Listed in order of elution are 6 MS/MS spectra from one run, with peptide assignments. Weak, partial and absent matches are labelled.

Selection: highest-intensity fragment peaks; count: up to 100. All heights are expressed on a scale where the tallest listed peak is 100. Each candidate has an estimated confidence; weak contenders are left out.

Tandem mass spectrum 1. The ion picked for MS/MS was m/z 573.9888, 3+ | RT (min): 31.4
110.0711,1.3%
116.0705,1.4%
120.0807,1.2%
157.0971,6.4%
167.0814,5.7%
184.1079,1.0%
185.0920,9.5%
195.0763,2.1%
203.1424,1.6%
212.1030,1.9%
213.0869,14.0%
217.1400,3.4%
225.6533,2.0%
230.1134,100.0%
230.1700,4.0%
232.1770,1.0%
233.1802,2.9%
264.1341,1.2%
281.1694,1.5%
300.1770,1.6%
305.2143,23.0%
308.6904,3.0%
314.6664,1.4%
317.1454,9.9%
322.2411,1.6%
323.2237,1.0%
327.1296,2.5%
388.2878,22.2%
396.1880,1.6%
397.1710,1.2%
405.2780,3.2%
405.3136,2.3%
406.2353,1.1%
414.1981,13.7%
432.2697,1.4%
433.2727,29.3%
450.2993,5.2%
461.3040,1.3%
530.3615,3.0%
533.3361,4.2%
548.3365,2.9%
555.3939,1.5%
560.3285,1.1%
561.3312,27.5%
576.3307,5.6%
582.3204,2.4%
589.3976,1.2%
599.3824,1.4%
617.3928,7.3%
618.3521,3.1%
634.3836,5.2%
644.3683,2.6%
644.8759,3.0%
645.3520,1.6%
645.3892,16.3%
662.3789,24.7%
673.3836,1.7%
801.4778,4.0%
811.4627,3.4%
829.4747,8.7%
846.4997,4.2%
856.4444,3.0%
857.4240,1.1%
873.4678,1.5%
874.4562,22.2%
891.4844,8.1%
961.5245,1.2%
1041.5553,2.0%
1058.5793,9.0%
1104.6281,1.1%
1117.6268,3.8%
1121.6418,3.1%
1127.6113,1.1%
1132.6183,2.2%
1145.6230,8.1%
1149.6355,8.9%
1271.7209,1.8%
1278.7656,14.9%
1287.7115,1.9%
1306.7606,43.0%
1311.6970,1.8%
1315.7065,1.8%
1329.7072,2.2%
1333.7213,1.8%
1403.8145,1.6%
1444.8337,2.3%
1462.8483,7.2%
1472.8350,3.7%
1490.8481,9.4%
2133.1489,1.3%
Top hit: [+304.2071]-QQTPDK[+304.2071]PSPN
Probability: 0.99
Fragment assignments: PS-CO internal 157.0971, PS-H2O internal 167.0814, PS internal 185.0920, y2-H2O 212.1030, y2-NH3 213.0869, y2 230.1134, whole tag 305.2143, y3 317.1454, y4-H2O 396.1880, y4-NH3 397.1710, a1 405.2780, y4 414.1981, b1 433.2727, K[+304.2071]P internal 530.3615, a2 533.3361, DK[+304.2071] internal 548.3365, b2 561.3312, K[+304.2071]PS-H2O internal 599.3824, K[+304.2071]PS internal 617.3928, a3 634.3836, b3-H2O 644.3683, b6-H2O++ 644.8759, b3-NH3 645.3520, PDK[+304.2071] internal 645.3892, b3 662.3789, y5-NH3 829.4747, y5 846.4997, b5-H2O 856.4444, b5-NH3 857.4240, b5 874.4562, y6 961.5245, y7-NH3 1041.5553, y7 1058.5793, a6 1278.7656, b6 1306.7606, b7 1403.8145, a8 1462.8483, b8-H2O 1472.8350, b8 1490.8481

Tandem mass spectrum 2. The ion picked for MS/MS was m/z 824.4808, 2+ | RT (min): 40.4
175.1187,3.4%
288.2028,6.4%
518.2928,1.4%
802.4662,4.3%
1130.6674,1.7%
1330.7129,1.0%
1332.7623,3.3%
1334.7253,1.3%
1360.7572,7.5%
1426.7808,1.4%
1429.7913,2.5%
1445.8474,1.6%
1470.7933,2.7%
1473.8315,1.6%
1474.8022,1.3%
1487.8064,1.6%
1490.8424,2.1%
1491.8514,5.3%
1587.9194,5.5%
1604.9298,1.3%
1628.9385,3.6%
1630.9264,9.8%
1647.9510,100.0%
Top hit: [+304.2071]-EK[+304.2071]IETELR and a sodium ion in place of a proton (+21.982 Da), position not fixed by the fragments
Probability: 0.40
Runners-up: something unlisted (confidence 0.60)
Fragment assignments: y1 175.1187, y2 288.2028, y4 518.2928, b4 1130.6674, a6 1332.7623, b6 1360.7572, a7 1445.8474, b7 1473.8315, precursor 1647.9510

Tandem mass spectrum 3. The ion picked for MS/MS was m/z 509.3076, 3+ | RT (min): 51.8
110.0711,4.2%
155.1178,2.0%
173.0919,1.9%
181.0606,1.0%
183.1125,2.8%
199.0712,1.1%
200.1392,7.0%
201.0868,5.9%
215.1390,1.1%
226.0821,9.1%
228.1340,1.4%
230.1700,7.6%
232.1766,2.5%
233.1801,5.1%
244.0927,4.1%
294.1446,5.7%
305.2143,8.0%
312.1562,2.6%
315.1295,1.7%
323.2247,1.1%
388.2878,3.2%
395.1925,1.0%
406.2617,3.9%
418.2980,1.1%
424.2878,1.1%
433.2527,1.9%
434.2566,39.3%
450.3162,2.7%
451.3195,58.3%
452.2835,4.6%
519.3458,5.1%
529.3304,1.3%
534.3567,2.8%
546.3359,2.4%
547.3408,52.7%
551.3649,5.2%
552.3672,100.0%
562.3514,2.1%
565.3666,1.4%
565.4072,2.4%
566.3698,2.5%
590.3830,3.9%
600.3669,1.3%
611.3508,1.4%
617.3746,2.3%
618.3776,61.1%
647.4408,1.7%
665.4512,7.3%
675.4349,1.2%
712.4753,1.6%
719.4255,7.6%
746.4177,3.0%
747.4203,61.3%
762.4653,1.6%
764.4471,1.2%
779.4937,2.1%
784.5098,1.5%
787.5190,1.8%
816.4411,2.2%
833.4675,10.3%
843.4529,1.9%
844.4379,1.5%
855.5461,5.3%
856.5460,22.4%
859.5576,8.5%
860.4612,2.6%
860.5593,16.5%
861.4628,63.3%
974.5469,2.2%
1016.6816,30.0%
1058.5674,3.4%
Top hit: [+304.2071]-EIAENITK[+304.2071]
Probability: 0.99
Fragment assignments: AE-CO internal 173.0919, NI-CO internal 200.1392, AE internal 201.0868, IT internal 215.1390, EN-H2O internal 226.0821, NI internal 228.1340, EN internal 244.0927, whole tag 305.2143, AEN internal 315.1295, a1 406.2617, b1 434.2566, y1 451.3195, a2 519.3458, b2-H2O 529.3304, y2-H2O 534.3567, b2 547.3408, y2 552.3672, a3 590.3830, b3-H2O 600.3669, b3 618.3776, y3-H2O 647.4408, y3 665.4512, a4 719.4255, b4 747.4203, y4-NH3 762.4653, y4 779.4937, a5 833.4675, b5-H2O 843.4529, b5-NH3 844.4379, b5 861.4628, b6 974.5469, b7-NH3 1058.5674

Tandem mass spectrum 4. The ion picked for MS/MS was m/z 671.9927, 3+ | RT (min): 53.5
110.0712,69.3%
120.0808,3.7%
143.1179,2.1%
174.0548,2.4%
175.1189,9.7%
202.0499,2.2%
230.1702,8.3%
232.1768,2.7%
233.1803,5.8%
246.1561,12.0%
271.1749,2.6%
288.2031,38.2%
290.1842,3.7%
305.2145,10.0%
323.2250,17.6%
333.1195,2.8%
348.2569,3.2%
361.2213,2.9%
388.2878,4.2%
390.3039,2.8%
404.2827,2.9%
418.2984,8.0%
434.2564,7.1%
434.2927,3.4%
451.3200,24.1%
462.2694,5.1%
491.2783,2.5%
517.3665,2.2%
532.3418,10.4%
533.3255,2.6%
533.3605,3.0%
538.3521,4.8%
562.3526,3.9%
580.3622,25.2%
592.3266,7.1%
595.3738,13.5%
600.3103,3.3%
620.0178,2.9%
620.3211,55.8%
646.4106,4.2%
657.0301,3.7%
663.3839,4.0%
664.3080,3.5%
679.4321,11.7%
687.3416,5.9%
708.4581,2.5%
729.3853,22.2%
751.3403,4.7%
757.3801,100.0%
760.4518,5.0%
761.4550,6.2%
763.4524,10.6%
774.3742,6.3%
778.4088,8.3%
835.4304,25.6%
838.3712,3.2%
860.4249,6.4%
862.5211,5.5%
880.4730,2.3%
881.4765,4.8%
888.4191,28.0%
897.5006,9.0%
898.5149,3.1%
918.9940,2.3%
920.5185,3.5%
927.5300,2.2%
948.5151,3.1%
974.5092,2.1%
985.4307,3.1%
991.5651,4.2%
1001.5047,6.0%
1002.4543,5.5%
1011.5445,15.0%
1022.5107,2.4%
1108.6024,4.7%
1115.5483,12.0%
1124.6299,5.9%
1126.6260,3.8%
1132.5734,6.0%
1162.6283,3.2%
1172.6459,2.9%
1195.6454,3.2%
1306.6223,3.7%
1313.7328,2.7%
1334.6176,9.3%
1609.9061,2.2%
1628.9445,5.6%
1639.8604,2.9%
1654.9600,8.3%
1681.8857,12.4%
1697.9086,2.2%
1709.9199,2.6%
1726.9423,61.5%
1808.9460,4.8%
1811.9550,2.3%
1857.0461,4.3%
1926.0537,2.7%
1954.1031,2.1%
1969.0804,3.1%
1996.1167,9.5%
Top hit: [+304.2071]-INMN[+0.9840]GINNSSGM[+15.9949]VDAR
Probability: 0.90
Fragment assignments: y1 175.1189, y2 246.1561, whole tag 305.2145, a1 390.3039, b1 418.2984, b2 532.3418, y6-CH4SO 600.3103, b3 663.3839, y6 664.3080, y7-CH4SO 687.3416, y7 751.3403, y8-CH4SO 774.3742, b4 778.4088, b5 835.4304, y8 838.3712, y9-CH4SO 888.4191, a6 920.5185, b6 948.5151, y10-CH4SO 1002.4543, y11-CH4SO 1115.5483

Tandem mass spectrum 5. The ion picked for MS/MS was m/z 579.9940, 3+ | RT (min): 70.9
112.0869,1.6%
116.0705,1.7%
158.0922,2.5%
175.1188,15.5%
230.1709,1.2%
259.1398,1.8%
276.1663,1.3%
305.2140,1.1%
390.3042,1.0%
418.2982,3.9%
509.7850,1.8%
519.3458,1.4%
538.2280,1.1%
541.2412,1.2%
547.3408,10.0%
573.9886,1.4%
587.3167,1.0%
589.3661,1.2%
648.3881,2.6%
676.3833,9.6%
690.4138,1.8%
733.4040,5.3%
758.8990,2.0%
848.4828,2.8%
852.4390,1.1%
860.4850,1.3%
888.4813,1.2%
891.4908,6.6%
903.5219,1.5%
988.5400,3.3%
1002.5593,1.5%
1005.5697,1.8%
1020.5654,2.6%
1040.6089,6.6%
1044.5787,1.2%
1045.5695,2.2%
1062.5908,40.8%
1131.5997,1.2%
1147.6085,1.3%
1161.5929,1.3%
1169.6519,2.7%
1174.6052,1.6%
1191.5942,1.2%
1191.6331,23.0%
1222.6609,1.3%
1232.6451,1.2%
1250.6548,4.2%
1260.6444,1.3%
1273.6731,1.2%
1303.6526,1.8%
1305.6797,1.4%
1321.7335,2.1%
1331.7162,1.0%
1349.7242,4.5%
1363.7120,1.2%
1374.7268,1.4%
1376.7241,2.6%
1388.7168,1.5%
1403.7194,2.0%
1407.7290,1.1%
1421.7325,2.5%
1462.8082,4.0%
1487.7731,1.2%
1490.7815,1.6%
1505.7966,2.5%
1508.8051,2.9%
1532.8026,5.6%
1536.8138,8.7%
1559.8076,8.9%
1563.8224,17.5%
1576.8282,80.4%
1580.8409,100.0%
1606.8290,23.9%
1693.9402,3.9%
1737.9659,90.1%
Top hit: unidentified

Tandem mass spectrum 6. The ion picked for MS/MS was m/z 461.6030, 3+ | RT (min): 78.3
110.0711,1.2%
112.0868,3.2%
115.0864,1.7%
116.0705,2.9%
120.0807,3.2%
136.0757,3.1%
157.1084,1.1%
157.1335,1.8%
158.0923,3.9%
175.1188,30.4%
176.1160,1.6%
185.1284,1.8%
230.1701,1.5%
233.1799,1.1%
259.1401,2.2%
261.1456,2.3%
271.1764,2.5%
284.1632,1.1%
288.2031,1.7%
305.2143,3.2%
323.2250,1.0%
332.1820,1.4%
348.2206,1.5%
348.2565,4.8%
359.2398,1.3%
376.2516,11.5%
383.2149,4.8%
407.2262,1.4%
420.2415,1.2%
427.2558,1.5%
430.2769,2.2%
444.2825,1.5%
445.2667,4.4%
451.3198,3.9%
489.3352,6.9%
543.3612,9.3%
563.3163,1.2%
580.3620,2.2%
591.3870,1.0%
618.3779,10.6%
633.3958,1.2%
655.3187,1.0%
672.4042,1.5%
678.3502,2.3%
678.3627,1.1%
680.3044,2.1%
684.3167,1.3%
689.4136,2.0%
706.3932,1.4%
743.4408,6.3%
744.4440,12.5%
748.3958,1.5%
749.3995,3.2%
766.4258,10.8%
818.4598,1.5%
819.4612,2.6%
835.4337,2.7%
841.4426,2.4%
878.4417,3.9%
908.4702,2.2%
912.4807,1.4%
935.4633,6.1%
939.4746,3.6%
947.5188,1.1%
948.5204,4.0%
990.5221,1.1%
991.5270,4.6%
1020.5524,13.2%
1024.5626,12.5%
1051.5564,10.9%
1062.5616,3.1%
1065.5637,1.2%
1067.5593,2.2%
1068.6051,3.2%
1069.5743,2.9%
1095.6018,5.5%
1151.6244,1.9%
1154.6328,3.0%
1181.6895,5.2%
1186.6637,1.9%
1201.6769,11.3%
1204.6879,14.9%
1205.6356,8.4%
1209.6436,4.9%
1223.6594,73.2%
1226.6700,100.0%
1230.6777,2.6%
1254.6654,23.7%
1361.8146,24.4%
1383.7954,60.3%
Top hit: [+304.2071]-ALEAELAALR, carrying a sodium ion in place of a proton (+21.982 Da) at an undetermined site
Probability: 0.90
Fragment assignments: immonium R-NH3 112.0868, y1-H2O 157.1084, y1-NH3 158.0923, y1 175.1188, y2-NH3 271.1764, y2 288.2031, whole tag 305.2143, a1 348.2565, y3 359.2398, b1 376.2516, y7++ 383.2149, y4 430.2769, b2 489.3352, y5 543.3612, b3 618.3779, b4 689.4136, y7-NH3 748.3958, y9-NH3 990.5221, b7 1024.5626, b8 1095.6018

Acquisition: Origin (species): Rattus norvegicus. Conditions of this sample: material: hippocampus; time: aged (70 weeks old at start); tmt mix: ethanol gavage and water gavage rats; fraction: 22. Proteins were cut into peptides with trypsin. MS instrument: Q Exactive HF.